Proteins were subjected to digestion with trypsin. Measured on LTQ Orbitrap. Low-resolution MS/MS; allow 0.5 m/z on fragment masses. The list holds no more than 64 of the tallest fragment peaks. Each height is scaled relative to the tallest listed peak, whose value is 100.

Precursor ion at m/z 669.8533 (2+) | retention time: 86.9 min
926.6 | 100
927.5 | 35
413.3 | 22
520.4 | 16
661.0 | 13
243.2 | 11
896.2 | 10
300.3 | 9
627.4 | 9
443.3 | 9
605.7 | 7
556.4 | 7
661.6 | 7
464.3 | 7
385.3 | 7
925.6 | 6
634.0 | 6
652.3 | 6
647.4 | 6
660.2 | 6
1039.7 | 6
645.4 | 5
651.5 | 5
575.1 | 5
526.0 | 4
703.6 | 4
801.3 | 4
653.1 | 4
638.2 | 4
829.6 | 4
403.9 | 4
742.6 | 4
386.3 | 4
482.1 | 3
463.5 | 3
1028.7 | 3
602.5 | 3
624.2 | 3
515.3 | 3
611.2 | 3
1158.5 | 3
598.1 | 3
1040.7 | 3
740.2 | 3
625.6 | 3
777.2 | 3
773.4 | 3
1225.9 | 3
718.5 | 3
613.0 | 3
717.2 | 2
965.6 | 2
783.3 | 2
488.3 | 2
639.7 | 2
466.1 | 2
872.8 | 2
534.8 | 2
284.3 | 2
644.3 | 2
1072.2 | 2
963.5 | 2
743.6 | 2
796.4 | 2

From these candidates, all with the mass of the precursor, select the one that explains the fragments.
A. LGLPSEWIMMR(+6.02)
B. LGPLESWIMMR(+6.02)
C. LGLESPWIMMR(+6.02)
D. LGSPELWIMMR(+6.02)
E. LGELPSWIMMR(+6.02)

Answer: E (LGELPSWIMMR(+6.02)).

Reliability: very high, 99%
Peaks accounted for: b_3 = 300.3 | a_4 = 385.3 | b_4 = 413.3 | y_3 = 443.3 | y_8²⁺ = 520.4 | y_4 = 556.4 | precursor-H2O²⁺ = 661.0 | y_5 = 742.6 | y_5+i = 743.6 | y_6 = 829.6 | y_7 = 926.6 | y_7+i = 927.5 | y_8 = 1039.7 | y_8+i = 1040.7